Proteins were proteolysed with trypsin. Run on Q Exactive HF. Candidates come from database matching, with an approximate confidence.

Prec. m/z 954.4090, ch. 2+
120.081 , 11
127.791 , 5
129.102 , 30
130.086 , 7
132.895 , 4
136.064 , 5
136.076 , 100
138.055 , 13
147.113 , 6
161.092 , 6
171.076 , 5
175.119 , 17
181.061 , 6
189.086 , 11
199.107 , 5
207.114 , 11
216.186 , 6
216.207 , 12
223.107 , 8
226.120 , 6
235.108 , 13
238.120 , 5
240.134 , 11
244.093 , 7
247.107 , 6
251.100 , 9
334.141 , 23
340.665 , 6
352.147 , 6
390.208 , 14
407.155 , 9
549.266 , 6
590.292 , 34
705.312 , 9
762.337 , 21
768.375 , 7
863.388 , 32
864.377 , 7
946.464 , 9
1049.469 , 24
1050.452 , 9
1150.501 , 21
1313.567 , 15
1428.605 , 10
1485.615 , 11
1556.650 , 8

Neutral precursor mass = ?
Multiplying (m/z − 1.00728) by 2 gives a neutral mass of 1906.803 Da.

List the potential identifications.
1) TSYAGDYTWTGDAESGAR, 0.99

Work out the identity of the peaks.
* 136.076 = immonium Y
* 161.092 = a2
* 171.076 = b2-H2O
* 175.119 = y1
* 189.086 = b2
* 223.107 = int SY-CO
* 235.108 = int YA
* 244.093 = int AGD
* 251.100 = int SY
* 334.141 = b3-H2O
* 352.147 = b3
* 390.208 = y4
* 407.155 = int YAGD
* 590.292 = y6
* 705.312 = y7
* 762.337 = y8
* 863.388 = y9
* 1049.469 = y10
* 1150.501 = y11
* 1313.567 = y12
* 1428.605 = y13
* 1485.615 = y14
* 1556.650 = y15

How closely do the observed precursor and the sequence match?
+3.4 ppm, based on a calculated m/z of 954.4058.

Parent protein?
Myosin-1 (myoA, Q4WC55, Aspergillus fumigatus), residues 677 to 694; number of other genes with the same peptide: 7.

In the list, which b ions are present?
b2 and b3.